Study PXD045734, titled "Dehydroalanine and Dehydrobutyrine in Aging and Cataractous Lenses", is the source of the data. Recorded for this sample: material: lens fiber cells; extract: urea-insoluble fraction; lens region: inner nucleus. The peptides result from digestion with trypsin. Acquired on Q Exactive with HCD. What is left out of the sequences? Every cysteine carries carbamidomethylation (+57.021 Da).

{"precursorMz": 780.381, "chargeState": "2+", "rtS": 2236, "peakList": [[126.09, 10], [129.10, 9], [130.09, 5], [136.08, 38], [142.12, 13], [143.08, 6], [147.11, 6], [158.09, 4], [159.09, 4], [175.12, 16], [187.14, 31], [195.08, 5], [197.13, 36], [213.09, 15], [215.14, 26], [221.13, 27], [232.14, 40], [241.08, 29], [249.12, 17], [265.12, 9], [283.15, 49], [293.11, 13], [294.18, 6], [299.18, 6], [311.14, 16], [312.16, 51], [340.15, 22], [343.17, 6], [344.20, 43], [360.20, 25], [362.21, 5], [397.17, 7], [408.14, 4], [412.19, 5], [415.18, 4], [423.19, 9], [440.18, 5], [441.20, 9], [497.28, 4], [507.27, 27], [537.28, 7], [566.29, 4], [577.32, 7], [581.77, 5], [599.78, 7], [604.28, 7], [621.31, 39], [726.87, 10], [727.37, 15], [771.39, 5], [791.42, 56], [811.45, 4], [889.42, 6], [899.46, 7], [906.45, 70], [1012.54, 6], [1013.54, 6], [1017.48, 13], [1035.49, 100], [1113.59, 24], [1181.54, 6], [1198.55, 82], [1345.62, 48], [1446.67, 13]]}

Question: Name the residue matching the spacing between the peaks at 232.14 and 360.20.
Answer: Gap 128.06: glutamine (Q), residue mass 128.06.

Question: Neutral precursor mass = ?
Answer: Neutral mass: 1558.747 Da; formula: (m/z − 1.00728) × 2.

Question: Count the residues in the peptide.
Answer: It has 12 residues.

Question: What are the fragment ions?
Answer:
y(1) +R 175.12
y(2) +G 232.14
y(3) +Q 360.20
y(4) +F 507.27
y(5) +N 621.31
y(6) +K(+42.01) 791.42
y(7) +D 906.45
y(8) +E 1035.49
y(9) +Y 1198.55
y(9)^2 599.78
y(10) +F 1345.62
y(11) +T 1446.67
b(2) +IT 215.14
b(3) +F 362.21
y(1)-17 158.09
y(3)-17 343.17
y(5)-17 604.28
y(7)-17 889.42
y(8)-18 1017.48
y(9)-17 1181.54
b(2)-18 197.13
b(3)-18 344.20
a(2) 187.14
int(TF-28) 221.13
int(TF) 249.12
int(YE-28) 265.12
int(FY-28) 283.15
int(YE) 293.11
int(FY) 311.14
int(EDK(+42.01)-18) 397.17
int(YED) 408.14
int(TFY) 412.19
int(EDK(+42.01)) 415.18
int(FYE) 440.18
immonium K(ac)-17 126.09
immonium Y 136.08

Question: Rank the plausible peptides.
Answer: ITFYEDK(+42.01)NFQGR
Match confidence: highly likely

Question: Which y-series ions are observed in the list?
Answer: y1, y2, y3, y4, y5, y6, y7, y8, y9, y10 and y11.

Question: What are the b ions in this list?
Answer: b2 and b3.

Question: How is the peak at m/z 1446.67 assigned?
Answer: m/z 1446.67 is assigned as y(11), that is, the last 11 residues (TFYEDKNFQGR), charge 1+.